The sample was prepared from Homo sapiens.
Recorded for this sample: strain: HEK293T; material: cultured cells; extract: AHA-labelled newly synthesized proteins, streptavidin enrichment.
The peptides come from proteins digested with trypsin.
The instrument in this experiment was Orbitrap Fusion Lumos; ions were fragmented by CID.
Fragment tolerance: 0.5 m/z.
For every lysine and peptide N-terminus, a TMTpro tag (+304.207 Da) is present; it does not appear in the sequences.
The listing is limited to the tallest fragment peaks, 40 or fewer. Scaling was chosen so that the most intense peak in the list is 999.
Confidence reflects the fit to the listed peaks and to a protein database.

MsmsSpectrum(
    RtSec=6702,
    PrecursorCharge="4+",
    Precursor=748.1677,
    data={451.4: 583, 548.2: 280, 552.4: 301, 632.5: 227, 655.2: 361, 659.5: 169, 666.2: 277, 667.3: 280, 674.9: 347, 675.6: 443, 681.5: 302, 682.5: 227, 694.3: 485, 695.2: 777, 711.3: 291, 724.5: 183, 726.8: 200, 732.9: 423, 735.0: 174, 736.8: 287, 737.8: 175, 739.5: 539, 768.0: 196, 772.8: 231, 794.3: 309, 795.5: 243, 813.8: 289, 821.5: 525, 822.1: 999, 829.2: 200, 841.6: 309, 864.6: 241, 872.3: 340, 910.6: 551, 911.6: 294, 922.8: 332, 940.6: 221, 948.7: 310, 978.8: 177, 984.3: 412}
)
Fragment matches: -
Proposed peptide: unidentified
Measured neutral mass: 2988.642 Da